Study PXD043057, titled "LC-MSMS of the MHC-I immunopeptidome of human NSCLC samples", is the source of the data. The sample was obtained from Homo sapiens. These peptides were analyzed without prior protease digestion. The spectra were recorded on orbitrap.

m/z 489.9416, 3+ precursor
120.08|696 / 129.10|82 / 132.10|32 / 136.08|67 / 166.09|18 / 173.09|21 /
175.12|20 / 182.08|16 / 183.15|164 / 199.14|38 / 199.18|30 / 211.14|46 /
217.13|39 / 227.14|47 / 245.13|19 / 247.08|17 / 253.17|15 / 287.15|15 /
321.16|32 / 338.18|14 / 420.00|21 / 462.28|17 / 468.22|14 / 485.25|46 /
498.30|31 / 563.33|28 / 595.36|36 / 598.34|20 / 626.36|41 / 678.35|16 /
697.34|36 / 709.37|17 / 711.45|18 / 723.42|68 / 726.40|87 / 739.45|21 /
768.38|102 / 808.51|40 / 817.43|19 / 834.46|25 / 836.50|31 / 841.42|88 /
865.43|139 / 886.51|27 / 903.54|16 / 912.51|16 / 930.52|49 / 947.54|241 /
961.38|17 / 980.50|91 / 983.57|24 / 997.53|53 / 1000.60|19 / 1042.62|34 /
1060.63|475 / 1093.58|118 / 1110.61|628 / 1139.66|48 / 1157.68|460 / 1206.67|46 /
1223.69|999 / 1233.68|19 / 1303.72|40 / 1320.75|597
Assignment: FPIIRDQIFRY
ID confidence: 0.99
Other contenders: none close
Mods: none; Chemical formula: C71H106N18O16; Monoisotopic mass: 1466.8034 Da; Error: -0.3 ppm; Intensity explained: 64%; Backbone bonds with an ion: 10 of 10; Organism: Homo sapiens; Order not shown by the fragments: none
Interpreted peaks:
- 120.08: imm(F)
- 136.08: imm(Y)
- 182.08: y1
- 183.15: PI-CO internal
- 211.14: PI internal
- 217.13: a2
- 245.13: b2
- 321.16: y2-NH3
- 338.18: y2
- 468.22: y3-NH3
- 485.25: y3
- 498.30: IIRD internal
- 595.36: PIIRD internal
- 598.34: y4
- 709.37: y5-NH3
- 723.42: PIIRDQ internal
- 726.40: y5
- 841.42: y6
- 980.50: y7-NH3
- 983.57: b8
- 997.53: y7
- 1093.58: y8-NH3
- 1110.61: y8
- 1206.67: y9-NH3
- 1223.69: y9
- 1303.72: y10-NH3
- 1320.75: y10